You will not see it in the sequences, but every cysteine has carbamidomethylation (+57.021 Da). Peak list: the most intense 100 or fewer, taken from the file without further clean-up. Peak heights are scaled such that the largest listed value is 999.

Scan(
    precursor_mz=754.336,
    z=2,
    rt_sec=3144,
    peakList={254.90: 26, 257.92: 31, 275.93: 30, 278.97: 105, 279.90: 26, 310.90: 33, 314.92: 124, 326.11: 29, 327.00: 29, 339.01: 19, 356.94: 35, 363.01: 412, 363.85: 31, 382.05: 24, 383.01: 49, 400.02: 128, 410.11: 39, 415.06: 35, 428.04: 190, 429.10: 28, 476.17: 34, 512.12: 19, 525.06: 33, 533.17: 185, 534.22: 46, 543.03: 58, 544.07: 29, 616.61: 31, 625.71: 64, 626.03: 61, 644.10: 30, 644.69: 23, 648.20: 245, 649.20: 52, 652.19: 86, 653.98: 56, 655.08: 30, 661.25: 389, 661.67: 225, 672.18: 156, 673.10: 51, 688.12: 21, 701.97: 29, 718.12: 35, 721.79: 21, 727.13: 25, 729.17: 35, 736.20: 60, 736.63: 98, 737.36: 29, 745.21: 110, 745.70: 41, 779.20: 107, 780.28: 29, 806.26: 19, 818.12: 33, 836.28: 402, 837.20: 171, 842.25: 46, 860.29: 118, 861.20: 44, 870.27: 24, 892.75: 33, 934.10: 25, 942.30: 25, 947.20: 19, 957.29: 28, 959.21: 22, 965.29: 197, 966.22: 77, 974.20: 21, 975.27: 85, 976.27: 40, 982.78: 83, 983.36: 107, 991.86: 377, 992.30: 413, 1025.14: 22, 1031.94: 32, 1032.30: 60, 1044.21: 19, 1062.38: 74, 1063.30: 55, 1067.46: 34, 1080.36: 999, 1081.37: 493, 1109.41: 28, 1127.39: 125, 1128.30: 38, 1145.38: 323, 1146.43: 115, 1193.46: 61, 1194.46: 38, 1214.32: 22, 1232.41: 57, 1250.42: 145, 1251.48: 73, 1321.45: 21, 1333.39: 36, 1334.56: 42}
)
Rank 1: DAAGIDEGMDGISTR
Match probability: 0.99
Modified residues: none | Chemical formula: C59H98N18O26S | Intensity explained: 70% | Bonds covered: 12 of 14 | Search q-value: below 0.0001 | Precursor neutral mass: 1506.657 Da | Order not fixed by the main ion series: D1-A2, S13-T14
Peak labels: 257.92 -> b3, 314.92 -> b4, 363.01 -> y3, 363.85 -> y3 13C, 400.02 -> a5, 410.11 -> b5-H2O, 428.04 -> b5, 429.10 -> b5 13C, 476.17 -> y4, 525.06 -> b6-H2O, 533.17 -> y5, 534.22 -> y5 13C, 543.03 -> b6, 625.71 -> y12++, 648.20 -> y6, 649.20 -> y6 13C, 652.19 -> y13-H2O++, 661.25 -> y13++, 672.18 -> b7, 673.10 -> b7 13C, 729.17 -> b8, 745.21 -> precursor-H2O++, 779.20 -> y7, 780.28 -> y7 13C, 836.28 -> y8, 837.20 -> y8 13C, 842.25 -> b9-H2O, 860.29 -> b9, 861.20 -> b9 13C, 957.29 -> b10-H2O, 965.29 -> y9, 966.22 -> y9 13C, 975.27 -> b10, 976.27 -> b10 13C, 1032.30 -> b11, 1062.38 -> y10-H2O, 1080.36 -> y10, 1081.37 -> y10 13C, 1127.39 -> b12-H2O, 1128.30 -> b12-H2O 13C, 1145.38 -> b12, 1146.43 -> b12 13C, 1193.46 -> y11, 1194.46 -> y11 13C, 1214.32 -> b13-H2O, 1250.42 -> y12, 1251.48 -> y12 13C, 1321.45 -> y13, 1333.39 -> b14

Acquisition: Organism of origin: Rhizobium cf. leguminosarum. Sample details: material: whole cell lysate; treatment: sulfoquinovose. The proteins had been digested by trypsin. Acquisition details: instrument LTQ Orbitrap Elite, fragmentation CID. Fragment masses are of low resolution, good to about 0.5 m/z.